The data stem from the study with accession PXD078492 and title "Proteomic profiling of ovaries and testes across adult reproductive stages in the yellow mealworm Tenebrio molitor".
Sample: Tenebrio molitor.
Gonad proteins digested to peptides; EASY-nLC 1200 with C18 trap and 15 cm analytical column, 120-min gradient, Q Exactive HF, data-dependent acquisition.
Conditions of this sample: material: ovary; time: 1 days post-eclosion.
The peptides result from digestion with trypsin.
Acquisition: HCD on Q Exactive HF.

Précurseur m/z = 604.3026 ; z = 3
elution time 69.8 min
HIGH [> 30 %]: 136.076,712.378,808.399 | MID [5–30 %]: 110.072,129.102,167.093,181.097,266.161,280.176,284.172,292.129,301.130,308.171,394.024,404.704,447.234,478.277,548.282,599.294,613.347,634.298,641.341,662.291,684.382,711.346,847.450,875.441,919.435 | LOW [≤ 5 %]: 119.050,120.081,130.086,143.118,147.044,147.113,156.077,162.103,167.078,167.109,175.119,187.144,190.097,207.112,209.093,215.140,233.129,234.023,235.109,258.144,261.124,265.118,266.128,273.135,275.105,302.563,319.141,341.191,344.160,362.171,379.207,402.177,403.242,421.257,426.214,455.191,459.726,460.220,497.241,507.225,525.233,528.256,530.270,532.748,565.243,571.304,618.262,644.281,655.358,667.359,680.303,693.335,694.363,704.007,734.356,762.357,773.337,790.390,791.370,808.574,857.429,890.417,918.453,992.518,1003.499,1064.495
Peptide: (cam)-HLLGYAYQPYTYHK - low or H(cam)LLGYAYQPYTYHK - very low
Positional isomers that this scan does not fully resolve.
Observed mass: 1809.886 Da
Fragment assignments, assuming the first: {"Imm-H": 110.072, "y1-H2O": 129.102, "y1-NH3": 130.086, "Imm-Y": 136.076, "y1": 147.113, "a1": 167.093, "int. YA-CO": 207.112, "int. PY-CO": 233.129, "int. YA": 235.109, "int. PY": 261.124, "int. YT": 265.118, "y4-NH3^2": 266.128, "y2-H2O": 266.161, "int. YH-CO": 273.135, "a2": 280.176, "y2": 284.172, "int. YQ": 292.129, "int. YH": 301.130, "b2": 308.171, "int. PYT-H2O": 344.160, "int. PYT": 362.171, "int. TYH": 402.177, "b3-H2O": 403.242, "y6^2": 404.704, "b3": 421.257, "y3": 447.234, "int. GYAY": 455.191, "y7-H2O^2": 459.726, "y7-NH3^2": 460.220, "b4": 478.277, "int. PYTY": 525.233, "y4-H2O": 530.270, "y4": 548.282, "int. YTYH": 565.243, "a5": 613.347, "b5": 641.341, "int. PYTYH": 662.291, "a6": 684.382, "y5-H2O": 693.335, "b6-H2O": 694.363, "y5": 711.346, "b6": 712.378, "y6-H2O": 790.390, "y6-NH3": 791.370, "y6": 808.399, "a7": 847.450, "b7-H2O": 857.429, "b7": 875.441, "y7-H2O": 918.453, "y7-NH3": 919.435, "b8": 1003.499}